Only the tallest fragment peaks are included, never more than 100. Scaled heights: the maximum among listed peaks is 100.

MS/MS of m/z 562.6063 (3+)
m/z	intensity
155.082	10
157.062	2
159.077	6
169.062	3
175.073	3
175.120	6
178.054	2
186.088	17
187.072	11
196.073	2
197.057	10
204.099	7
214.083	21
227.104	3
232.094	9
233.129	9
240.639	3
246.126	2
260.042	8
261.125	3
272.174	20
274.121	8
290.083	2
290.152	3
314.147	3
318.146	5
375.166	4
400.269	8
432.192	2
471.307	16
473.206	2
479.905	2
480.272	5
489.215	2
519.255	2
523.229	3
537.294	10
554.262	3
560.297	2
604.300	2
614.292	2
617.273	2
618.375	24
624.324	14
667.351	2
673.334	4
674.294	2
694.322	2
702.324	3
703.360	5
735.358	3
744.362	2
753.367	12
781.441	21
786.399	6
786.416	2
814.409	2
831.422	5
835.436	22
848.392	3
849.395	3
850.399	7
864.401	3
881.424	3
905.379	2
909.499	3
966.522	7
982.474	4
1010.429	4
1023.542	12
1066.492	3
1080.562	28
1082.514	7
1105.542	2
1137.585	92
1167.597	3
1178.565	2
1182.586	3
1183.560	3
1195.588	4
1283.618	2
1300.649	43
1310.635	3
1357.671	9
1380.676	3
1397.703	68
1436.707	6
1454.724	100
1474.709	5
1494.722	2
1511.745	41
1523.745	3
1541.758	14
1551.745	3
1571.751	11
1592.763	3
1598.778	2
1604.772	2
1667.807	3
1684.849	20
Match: none found
Observed mass: 1684.797 Da

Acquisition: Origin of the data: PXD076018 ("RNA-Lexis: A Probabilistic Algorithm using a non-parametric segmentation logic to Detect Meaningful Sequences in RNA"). Species sampled: Homo sapiens. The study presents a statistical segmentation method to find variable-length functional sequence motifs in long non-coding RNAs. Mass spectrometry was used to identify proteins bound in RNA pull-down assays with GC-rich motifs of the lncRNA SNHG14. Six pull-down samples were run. Proteolysis was carried out with trypsin. The instrument used was Orbitrap Exploris 480. The peak lists were processed by MaxQuant, which moves fragments of known charge to their 1+ m/z.